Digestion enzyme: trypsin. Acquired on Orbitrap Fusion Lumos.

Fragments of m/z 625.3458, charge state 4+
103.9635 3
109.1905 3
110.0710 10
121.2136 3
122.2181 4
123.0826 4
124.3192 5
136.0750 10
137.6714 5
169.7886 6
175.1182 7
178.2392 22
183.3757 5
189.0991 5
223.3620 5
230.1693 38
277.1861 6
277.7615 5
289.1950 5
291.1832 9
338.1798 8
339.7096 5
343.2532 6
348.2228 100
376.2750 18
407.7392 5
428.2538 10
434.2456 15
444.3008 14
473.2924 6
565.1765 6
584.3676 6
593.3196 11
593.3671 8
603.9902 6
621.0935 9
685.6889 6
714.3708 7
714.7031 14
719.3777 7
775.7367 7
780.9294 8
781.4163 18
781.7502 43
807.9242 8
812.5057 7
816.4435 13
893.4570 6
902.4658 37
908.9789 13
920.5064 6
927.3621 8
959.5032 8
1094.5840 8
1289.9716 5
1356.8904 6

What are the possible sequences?
1) [TMT6plex]-ITHTGQAYDDK[TMT6plex]DYRK[TMT6plex] (prob. 99%)

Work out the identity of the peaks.
110.0710 → Imm-H
136.0750 → Imm-Y
230.1693 → cleaved tag
291.1832 → b3++
339.7096 → y3-NH3++
343.2532 → b1
348.2228 → y3++
376.2750 → y1
428.2538 → y6+++
434.2456 → b6++
444.3008 → b2
473.2924 → DK[TMT6plex] internal
584.3676 → y5++
621.0935 → prec-NH3++++
685.6889 → y13+++
719.3777 → y14+++
780.9294 → y8++
807.9242 → y9-NH3++
816.4435 → y9++
893.4570 → b12-H2O++
902.4658 → b12++
908.9789 → y11++
920.5064 → b7-H2O
959.5032 → y12++

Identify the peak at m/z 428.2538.
m/z 428.2538 is labelled y6+++, which refers to the last 6 residues (DKDYRK), charge 3+.

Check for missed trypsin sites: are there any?
The missed-cleavage count is 2, with no cut after K11 and R14.

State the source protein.
NADH dehydrogenase [ubiquinone] iron-sulfur protein 6, mitochondrial (NDUFS6, A0ABI7VNU6), residues 39 to 53.